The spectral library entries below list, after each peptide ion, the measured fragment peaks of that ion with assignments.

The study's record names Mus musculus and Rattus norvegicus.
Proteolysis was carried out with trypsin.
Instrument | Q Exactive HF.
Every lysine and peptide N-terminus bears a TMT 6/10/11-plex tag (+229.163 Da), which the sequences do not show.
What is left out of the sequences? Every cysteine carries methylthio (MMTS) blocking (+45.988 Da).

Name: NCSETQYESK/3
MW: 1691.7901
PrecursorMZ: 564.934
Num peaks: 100
110.071 15
119.048 69
119.081 74
136.075 812 immonium Y
150.054 17
167.080 50
170.080 19
173.148 49
175.118 88
176.159 57
186.152 63
188.159 93
195.075 76
198.075 23
199.070 50
202.085 44
212.101 64 int. TQ-H2O
213.085 52
229.165 25
230.112 74 int. TQ
230.169 965 intact tag
241.630 42
246.122 23
247.106 117
247.195 55
248.179 17
257.616 15
265.117 81 int. YE-CO
273.211 40
275.101 16 int. YE-H2O
293.111 71 int. YE
301.241 50
313.240 16
316.216 97 a1
329.236 52
330.268 15
344.192 18
344.211 352 b1
376.273 458 y1
378.209 16 y4(2+)
382.665 21
386.256 16
396.662 85
405.175 56
405.669 55
413.231 17
433.232 53 y5-H2O(2+)
445.295 25 y2-H2O
460.692 51
462.302 25
463.305 999 y2
465.211 115 a2
473.289 22
473.325 59
493.207 298 b2
500.264 19
514.832 15
515.331 345
521.277 17
551.230 18
552.244 160 a3
555.330 42
556.786 66
561.802 23
562.230 96 b3-H2O
562.304 41
570.376 84
574.336 152 y3-H2O
580.239 383 b3
592.347 644 y3
680.887 16
681.286 207 a4
682.374 44
691.267 20 b4-H2O
708.279 19
709.280 669 b4
711.277 48
719.390 19
731.908 23
737.398 22 y4-H2O
755.409 525 y4
765.346 16
766.295 22
767.427 56
767.926 84
768.426 126
768.932 150
769.428 161
782.332 56 a5
792.318 161 b5-H2O
810.328 234 b5
827.353 43
866.444 52 y5-NH3
868.982 17
910.389 46 a6
920.375 76 b6-H2O
938.292 16
938.386 404 b6
972.543 21
1376.719 18
How sure: 99%

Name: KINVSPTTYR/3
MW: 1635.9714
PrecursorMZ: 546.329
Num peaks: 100
110.071 20
112.086 77 immonium R-NH3
113.071 13
115.086 68
116.070 73
120.080 15
136.075 298 immonium Y
138.127 14
143.117 21
155.117 15
157.096 67
157.107 18 y1-H2O
158.091 159 y1-NH3
158.129 15
158.135 17
167.117 15
169.096 15
171.112 60
175.118 317 y1
175.155 19
176.159 78
181.096 94
183.112 27
184.107 13
186.123 28
186.152 22
188.159 113
193.095 14
195.075 14
199.106 22
206.091 30
215.138 14
228.133 63
229.165 24
230.169 999 intact tag
237.122 124
238.117 20
247.195 130
254.148 22
255.144 17
276.165 95
280.218 146
282.143 84
294.216 99 b1(2+)
315.258 59
319.166 22 y5(2+)
321.154 110 y2-NH3
336.257 20
336.760 122
338.180 24 y2
343.252 83
350.757 96 b2(2+)
363.761 23
376.273 97
379.737 125
393.781 80
401.211 35
407.779 271 b3(2+)
422.201 19 y3-NH3
429.300 25
430.300 108
443.316 170
447.310 94
457.312 104 b4(2+)
500.829 177 b5(2+)
514.313 25
531.653 130
540.275 20 y4
540.326 28 precursor-H2O(3+)
540.652 58 precursor-NH3(3+)
541.315 25
543.385 21
576.354 73
587.426 36 b1
591.373 58
599.879 69 b7(2+)
637.327 124 y5
641.398 80 b8-H2O(2+)
650.402 143 b8(2+)
656.421 22
657.423 33
677.056 27
695.110 22
704.404 53
714.413 71
723.426 27 b9-NH3(2+)
724.356 108 y6
731.923 33
732.440 52
739.923 231
740.427 676
754.931 26
764.416 29
814.551 33 b3
821.436 65
823.424 66 y7
937.470 55 y8
1000.652 30 b5
1050.556 27 y9
1322.717 30
How sure: 99%

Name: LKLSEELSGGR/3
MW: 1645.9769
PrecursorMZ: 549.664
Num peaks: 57
112.086 53 immonium R-NH3
113.071 16
115.086 49
116.070 90
136.075 43
145.060 29 int. SG
157.133 19
158.092 210 y1-NH3
158.129 19
159.124 33
172.107 34
173.149 20
174.199 23
175.118 212 y1
186.151 21
188.158 87
189.086 24 int. SE-CO
215.112 80 y2-NH3
217.080 50 int. SE
230.169 999 intact tag
259.091 27 int. EE
272.133 47 y3-NH3
288.276 26
289.160 26 y3
313.241 26
315.257 86 a1
336.760 42
343.252 157 b1
346.121 35 int. SEE
349.211 25
350.757 159 b2(2+)
359.164 28 y4-NH3
360.279 51
376.191 26 y4
376.273 45
393.301 42
407.299 51 b3(2+)
421.795 35
489.276 149 y5
501.340 47
515.334 156 b5(2+)
543.659 136 precursor-H2O(3+)
579.859 324 b6(2+)
618.319 41 y6
622.403 37
636.399 96 b7(2+)
652.869 112 y10(2+)
679.917 37 b8(2+)
709.411 83
709.911 113
736.414 42
736.932 108 b10(2+)
744.929 394
745.429 774
747.365 59 y7
834.391 93 y8
947.476 37 y9
How sure: 99%

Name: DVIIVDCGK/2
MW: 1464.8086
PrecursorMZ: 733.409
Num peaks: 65
110.071 51
115.086 19
116.070 23
120.080 116
136.075 71
141.102 13
147.112 22
155.080 18
158.091 16
169.096 49
169.132 13
171.112 13
173.148 30
175.118 77
176.159 28
183.112 14
185.164 23 int. VI-CO
186.152 21
187.106 12
188.159 71
197.127 18
199.106 14
213.086 17
213.158 22 int. VI
217.081 14
229.117 16
229.165 17
230.169 519 intact tag
240.096 16
248.179 160
262.149 21
273.211 196
299.190 14
301.206 14
302.159 14
315.258 19
317.200 16 a1
344.191 26
345.195 999 b1
376.273 87 y1
416.269 19 a2
433.294 55 y2
444.263 193 b2
457.295 17
489.356 19
557.346 120 b3
582.292 159 y3
670.430 62 b4
697.315 61 y4
712.053 29
712.388 21
724.405 26 precursor-H2O(2+)
769.500 21 b5
796.385 71 y5
884.521 99 b6
909.468 67 y6
1022.551 66 y7
1048.496 22
1108.560 24
1121.621 444 y8
1236.645 50
1307.685 52
1308.676 100
1310.689 51
1311.688 100
How sure: 99%

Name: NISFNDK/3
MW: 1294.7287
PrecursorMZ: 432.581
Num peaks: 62
110.071 30
120.080 999 immonium F
157.125 47
172.075 17
173.149 50
175.118 21
175.155 17
176.159 30
186.152 33
188.159 36
206.641 21
207.111 45
215.153 51
217.096 24
229.165 22
230.169 619 intact tag
247.195 25
248.179 14
249.664 17
251.145 19
262.117 30 int. FN
263.661 63
272.666 19
273.210 19
286.148 22
299.190 28
313.242 37
316.216 228 a1
323.198 13
330.268 20
331.251 15
343.208 41
344.211 980 b1
344.974 15
359.247 14 y1-NH3
361.236 37
375.270 25
376.273 477 y1
412.273 15
429.300 255 a2
456.291 21
457.294 489 b2
473.294 28 y2-H2O
491.300 282 y2
500.337 19
514.316 17
516.331 63 a3
526.315 320 b3-H2O
529.277 13
543.327 28
544.326 435 b3
566.416 15
570.304 14
588.315 242 y3-NH3
604.339 14
605.342 254 y3
616.312 30
663.399 54 a4
673.382 29 b4-H2O
691.394 81 b4
735.382 106 y4-NH3
752.409 50 y4
How sure: 99%